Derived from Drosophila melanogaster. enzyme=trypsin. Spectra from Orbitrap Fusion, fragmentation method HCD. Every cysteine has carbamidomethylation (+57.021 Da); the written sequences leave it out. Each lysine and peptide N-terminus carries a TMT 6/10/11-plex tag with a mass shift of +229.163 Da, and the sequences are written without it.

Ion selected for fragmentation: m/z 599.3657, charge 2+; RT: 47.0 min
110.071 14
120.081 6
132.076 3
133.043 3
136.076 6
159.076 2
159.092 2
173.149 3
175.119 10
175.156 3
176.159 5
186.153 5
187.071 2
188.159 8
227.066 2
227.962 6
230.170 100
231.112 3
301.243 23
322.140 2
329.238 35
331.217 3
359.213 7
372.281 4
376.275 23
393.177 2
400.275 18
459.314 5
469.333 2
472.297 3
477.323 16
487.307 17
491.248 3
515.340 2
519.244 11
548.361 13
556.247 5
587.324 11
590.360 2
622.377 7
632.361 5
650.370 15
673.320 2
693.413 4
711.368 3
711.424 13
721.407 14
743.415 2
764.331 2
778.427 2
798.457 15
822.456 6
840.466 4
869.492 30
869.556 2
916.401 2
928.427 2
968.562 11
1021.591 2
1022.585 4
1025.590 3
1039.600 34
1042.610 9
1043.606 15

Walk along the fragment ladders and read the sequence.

With a charge of 2+, the precursor at m/z 599.3657 amounts to 1196.717 Da as a neutral molecule.

The y ladder begins at 19.018 (water plus a proton) and is read from the C-terminus:
y1 376.275: +357.257 = K(+229.16)
y2 477.323: +101.048 = T
y3 548.361: +71.038 = A
y4 711.424: +163.063 = Y
y5 798.457: +87.033 = S
y6 869.492: +71.035 = A
How far from the last y ion to MH+? 328.23 = V with the terminal +229.16

b series, read from the N-terminus, beginning at a proton (1.007):
b1 329.238: +328.231 = V with the terminal +229.16
b2 400.275: +71.037 = A
b3 487.307: +87.032 = S
b4 650.370: +163.063 = Y
b5 721.407: +71.037 = A
b6 822.456: +101.049 = T
MH+ less water exceeds the last b ion by 357.26, corresponding to K(+229.16)

The matched peptide reads VASYATK and has a calculated mass of 1196.717 Da.

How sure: confident
Annotation: 376.275 -> y1, 477.323 -> y2, 548.361 -> y3, 711.424 -> y4, 798.457 -> y5, 869.492 -> y6, 329.238 -> b1, 400.275 -> b2, 487.307 -> b3, 650.370 -> b4, 721.407 -> b5, 822.456 -> b6, 693.413 -> y4-H2O, 632.361 -> b4-H2O, 301.243 -> a1, 372.281 -> a2, 459.314 -> a3, 622.377 -> a4, 590.360 -> p-H2O 2+, 159.076 -> int. AS, 322.140 -> int. ASY, 393.177 -> int. ASYA, 136.076 -> Imm-Y, 230.170 -> tag ion